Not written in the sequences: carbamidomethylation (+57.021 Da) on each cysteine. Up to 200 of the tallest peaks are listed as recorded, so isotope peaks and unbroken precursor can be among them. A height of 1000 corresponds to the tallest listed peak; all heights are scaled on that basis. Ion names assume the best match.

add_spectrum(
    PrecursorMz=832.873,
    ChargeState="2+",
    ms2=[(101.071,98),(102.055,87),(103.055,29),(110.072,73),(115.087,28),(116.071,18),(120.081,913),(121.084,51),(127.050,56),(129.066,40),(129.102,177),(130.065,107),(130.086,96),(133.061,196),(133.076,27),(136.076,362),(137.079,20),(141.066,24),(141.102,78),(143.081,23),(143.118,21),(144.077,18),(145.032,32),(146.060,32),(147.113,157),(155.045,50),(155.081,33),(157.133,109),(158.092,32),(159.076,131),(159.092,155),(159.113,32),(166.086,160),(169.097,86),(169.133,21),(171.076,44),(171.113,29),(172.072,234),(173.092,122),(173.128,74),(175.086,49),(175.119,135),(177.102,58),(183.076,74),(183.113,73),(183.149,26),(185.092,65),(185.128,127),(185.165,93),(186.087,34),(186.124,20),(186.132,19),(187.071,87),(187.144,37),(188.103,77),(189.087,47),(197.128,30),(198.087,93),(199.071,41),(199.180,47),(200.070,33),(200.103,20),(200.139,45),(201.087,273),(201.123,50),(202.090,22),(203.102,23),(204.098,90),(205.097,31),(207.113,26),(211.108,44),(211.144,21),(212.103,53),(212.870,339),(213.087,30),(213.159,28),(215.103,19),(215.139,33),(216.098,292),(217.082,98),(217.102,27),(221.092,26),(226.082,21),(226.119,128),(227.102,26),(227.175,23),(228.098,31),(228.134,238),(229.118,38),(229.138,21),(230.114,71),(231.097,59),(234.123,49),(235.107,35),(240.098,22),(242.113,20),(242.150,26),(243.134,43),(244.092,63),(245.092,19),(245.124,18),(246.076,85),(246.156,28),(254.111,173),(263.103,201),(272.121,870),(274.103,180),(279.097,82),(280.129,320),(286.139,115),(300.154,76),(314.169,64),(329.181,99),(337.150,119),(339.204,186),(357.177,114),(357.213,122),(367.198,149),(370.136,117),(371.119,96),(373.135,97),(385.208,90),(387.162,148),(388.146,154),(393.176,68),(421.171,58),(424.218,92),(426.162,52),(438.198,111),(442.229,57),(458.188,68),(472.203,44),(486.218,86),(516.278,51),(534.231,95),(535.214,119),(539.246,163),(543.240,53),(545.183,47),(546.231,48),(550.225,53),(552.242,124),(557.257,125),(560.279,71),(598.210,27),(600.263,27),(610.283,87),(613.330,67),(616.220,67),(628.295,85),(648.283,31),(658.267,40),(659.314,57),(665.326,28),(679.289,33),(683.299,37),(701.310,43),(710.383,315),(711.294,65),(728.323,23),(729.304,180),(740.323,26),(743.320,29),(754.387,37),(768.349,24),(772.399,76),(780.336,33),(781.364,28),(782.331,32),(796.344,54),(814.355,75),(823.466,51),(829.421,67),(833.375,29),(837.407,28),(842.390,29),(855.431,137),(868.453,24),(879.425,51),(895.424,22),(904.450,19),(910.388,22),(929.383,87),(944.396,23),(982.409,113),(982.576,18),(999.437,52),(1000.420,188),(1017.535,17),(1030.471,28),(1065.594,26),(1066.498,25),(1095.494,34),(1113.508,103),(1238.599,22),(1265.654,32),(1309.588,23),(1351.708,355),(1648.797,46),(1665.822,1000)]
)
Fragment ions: imm(F) at 120.08 | b3+ at 272.12 | y2+ at 280.13 | b2+ at 201.09 | y2-NH3+ at 263.10 | b11+ at 1000.42 | b3-H2O+ at 254.11 | b6-H2O+ at 539.25 | y1+ at 166.09 | b4-H2O+ at 367.20 | int. NTGN at 387.16 | b6+ at 557.26 | y5+ at 552.24 | a4+ at 357.21 | a2+ at 173.09 | y5-NH3+ at 535.21 | y3+ at 337.15 | int. LGD at 286.14 | int. ALGD at 357.18 | b11-H2O+ at 982.41 | y4+ at 438.20 | b12+ at 1113.51 | int. INT at 329.18 | int. DAN(deam)A at 373.14 | y5-H2O+ at 534.23 | b5-H2O+ at 424.22 | b4+ at 385.21 | b7-H2O+ at 610.28 | a1+ at 102.06 | b10+ at 929.38 | b7+ at 628.30 | int. DAI at 300.15 | b9+ at 814.36 | b2-H2O+ at 183.08 | int. GDA at 244.09 | y4-NH3+ at 421.17 | b5+ at 442.23 | b9-H2O+ at 796.34 | imm(F) isotope at 121.08 | b12-H2O+ at 1095.49 | b8+ at 743.32 | y6+ at 665.33 | int. ALG at 242.15 | b2+ isotope at 202.09
Matches: {"EAALGDAN(deam)ADAINTGNF": 0.95}
Modifications: deamidation on N8
Formula: C69H105N19O29
Bond coverage: 15 of 16
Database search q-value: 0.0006
Stretches of unproven order: E1-A2

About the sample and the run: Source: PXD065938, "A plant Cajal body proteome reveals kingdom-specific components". Organism of origin: Nicotiana benthamiana. The sample: material: leaf; extract: streptavidin-enriched biotinylated proteins; treatment: biotin labelling; method: Q Exactive HF, top7; pooled peak list. The digesting enzyme was trypsin. Multiply charged fragments may be listed at their singly charged m/z, since the data were charge-deconvoluted.